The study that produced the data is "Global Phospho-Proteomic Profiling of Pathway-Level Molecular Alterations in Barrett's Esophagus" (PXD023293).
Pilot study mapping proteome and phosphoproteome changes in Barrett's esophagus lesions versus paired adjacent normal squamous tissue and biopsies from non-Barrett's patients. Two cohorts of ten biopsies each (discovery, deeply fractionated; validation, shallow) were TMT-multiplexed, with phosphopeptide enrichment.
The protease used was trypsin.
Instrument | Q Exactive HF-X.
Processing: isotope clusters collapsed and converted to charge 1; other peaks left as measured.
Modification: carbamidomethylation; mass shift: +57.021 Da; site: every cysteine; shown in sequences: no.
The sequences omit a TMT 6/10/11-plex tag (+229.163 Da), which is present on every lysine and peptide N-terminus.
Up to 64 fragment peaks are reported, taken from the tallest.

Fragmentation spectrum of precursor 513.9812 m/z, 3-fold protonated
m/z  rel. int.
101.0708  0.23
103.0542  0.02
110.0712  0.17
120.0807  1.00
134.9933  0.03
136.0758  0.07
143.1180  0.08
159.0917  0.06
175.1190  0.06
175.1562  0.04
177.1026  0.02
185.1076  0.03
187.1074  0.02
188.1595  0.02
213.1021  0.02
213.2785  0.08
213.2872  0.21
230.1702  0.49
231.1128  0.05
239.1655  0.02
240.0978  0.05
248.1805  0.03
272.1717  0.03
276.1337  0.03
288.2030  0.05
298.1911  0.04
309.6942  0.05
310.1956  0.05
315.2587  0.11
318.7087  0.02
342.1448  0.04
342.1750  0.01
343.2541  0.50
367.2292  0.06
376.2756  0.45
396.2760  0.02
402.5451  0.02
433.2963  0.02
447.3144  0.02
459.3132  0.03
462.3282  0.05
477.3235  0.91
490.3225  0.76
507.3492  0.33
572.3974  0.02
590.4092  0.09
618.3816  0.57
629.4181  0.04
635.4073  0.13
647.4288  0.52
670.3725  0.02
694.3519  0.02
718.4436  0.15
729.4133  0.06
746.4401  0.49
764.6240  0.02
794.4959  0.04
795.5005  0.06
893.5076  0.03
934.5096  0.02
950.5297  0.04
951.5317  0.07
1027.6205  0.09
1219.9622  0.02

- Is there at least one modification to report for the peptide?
  No, there is none to report.

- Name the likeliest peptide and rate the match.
  LFQQFGLTK (0.99)

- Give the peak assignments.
  imm Q 101.0708
imm F 120.0807
tag ion 230.1702
y_2(2+) 239.1655
internal FQ 276.1337
a_1 315.2587
b_1 343.2541
y_1 376.2756
y_2-H2O 459.3132
a_2 462.3282
y_2 477.3235
b_2 490.3225
y_3-H2O 572.3974
y_3 590.4092
b_3 618.3816
y_4-H2O 629.4181
y_4 647.4288
a_4 718.4436
b_4-NH3 729.4133
b_4 746.4401
y_5 794.4959
b_5 893.5076
b_6 950.5297

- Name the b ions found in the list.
  b1, b2, b3, b4, b5 and b6.